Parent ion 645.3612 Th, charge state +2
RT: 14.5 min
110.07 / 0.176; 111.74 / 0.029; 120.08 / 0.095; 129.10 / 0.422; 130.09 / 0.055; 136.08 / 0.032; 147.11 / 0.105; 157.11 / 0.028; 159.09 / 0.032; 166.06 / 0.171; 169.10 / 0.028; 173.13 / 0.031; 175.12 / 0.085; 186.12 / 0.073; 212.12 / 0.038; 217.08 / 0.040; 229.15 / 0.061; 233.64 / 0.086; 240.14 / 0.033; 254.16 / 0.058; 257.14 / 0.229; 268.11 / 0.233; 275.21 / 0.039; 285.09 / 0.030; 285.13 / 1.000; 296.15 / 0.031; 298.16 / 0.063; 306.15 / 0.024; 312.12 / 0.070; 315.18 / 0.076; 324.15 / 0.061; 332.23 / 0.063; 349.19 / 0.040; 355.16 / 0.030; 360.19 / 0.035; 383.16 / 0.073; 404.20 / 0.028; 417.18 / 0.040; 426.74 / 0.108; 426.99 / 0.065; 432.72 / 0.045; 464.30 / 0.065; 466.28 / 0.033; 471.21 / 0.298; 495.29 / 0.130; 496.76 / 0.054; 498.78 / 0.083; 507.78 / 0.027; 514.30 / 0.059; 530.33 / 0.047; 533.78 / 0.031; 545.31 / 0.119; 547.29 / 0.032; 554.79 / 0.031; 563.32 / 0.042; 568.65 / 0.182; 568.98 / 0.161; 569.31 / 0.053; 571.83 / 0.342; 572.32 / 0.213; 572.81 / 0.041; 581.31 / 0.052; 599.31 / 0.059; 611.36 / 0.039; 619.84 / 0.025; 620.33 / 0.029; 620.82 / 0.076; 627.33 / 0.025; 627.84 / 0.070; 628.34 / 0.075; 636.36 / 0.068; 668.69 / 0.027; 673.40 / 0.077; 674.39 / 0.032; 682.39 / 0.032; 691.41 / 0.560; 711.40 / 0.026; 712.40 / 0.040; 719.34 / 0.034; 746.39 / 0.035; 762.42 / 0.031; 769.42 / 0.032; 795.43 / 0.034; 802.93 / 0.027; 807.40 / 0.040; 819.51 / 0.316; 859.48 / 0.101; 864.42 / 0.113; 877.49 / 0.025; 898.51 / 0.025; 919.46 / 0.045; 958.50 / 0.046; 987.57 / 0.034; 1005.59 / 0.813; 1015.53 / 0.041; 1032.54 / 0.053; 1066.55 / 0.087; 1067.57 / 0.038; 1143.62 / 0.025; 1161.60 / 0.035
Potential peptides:
#1 FHWKPVYGKK, 99%
Molecular formula: C65H92N16O12
Calculated mass: 1288.7081 Da
Precursor error: -0.2 ppm
Backbone bonds with an ion: 8 of 9
From protein: Catalase (Amuc_2070, B2UPA8)
Observed mass: 1288.708 Da
Order not shown by the fragments: P5-V6
Ions assigned: 110.07 -> Imm-H, 120.08 -> Imm-F, 129.10 -> y1-H2O, 130.09 -> y1-NH3, 136.08 -> Imm-Y, 147.11 -> y1, 159.09 -> Imm-W, 186.12 -> internal-GK, 257.14 -> a2, 275.21 -> y2, 285.13 -> b2, 296.15 -> internal-HW-CO, 315.18 -> internal-WK, 324.15 -> internal-HW, 332.23 -> y3, 349.19 -> internal-YGK, 360.19 -> internal-PVY, 471.21 -> b3, 495.29 -> y4, 545.31 -> internal-PVYGK, 563.32 -> y9-NH3(2+), 571.83 -> y9(2+), 572.32 -> b9(2+), 599.31 -> b4, 636.36 -> p-H2O(2+), 674.39 -> y6-NH3, 691.41 -> y6, 795.43 -> b6, 819.51 -> y7, 958.50 -> b7, 1005.59 -> y8, 1015.53 -> b8, 1143.62 -> b9

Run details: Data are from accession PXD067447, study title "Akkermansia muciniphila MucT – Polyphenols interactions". The sample material stems from Akkermansia muciniphila ATCC BAA-835. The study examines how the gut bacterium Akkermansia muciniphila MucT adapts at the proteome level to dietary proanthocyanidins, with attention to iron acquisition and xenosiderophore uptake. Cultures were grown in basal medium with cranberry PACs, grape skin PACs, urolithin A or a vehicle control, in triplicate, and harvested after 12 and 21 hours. Recorded for this sample: strain: MucT (ATCC BAA-835); material: cells; medium: basal medium; treatment: vehicle control; time: 21 h. The protease here was trypsin. Fragmentation was carried out by HCD, with Orbitrap Exploris 480 as the instrument.